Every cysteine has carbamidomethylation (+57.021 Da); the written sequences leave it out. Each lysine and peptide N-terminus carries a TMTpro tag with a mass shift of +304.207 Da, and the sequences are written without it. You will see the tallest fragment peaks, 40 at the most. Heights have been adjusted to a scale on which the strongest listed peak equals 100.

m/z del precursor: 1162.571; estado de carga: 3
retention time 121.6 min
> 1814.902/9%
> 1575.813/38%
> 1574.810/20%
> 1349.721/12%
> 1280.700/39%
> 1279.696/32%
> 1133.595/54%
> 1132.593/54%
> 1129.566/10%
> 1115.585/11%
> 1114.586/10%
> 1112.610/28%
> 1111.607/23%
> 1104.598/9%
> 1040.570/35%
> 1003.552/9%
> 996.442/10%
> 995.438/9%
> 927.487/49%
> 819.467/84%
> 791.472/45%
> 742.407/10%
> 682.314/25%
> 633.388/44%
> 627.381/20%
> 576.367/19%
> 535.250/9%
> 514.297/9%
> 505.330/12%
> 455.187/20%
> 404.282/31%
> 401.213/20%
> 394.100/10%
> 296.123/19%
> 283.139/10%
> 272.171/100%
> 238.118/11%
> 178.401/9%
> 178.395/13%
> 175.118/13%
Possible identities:
1. VTAGWPSEPGQGDLNPES[+79.9663]PAALGQDLLEPR (near certain, 99%)
Mods: phosphorylation on S18
Molecular formula: C143[13C]7H235N38[15N]2O53P
Calculated monoisotopic mass: 3484.6836 Da
Intensity explained: 82%
Backbone bonds with an ion: 17 of 29
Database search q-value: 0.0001
Source protein: Ras-responsive element-binding protein 1 (RREB1, Q92766)
Organism: Homo sapiens
Measured neutral mass: 3484.691 Da
Stretches of unproven order: P6-S7, P9-S18, P19-A20, G23-Q24
Ions assigned: 272.17 = y2, 819.47 = b5, 1133.60 = b8 M+1, 1132.59 = b8, 927.49 = y8, 791.47 = a5, 633.39 = b4, 1280.70 = y12 M+1, 1040.57 = y9, 1279.70 = y12, 404.28 = b1, 1112.61 = y10 M+1, 1111.61 = y10, 627.38 = y5, 401.21 = y3, 455.19 = int. PGQGD, 1574.81 = y15-H3PO4, 576.37 = b3, 175.12 = y1, 505.33 = b2, 1115.59 = b8-H2O M+1, 1114.59 = b8-H2O, 283.14 = int. PGQ, 742.41 = y6, 394.10 = int. PES[+79.9663], 1003.55 = b7, 514.30 = y4, 1104.60 = a8

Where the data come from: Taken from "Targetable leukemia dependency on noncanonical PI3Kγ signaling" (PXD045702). Species of origin: Homo sapiens. Enzyme: trypsin. MS instrument: Orbitrap Fusion Lumos | fragmentation: HCD.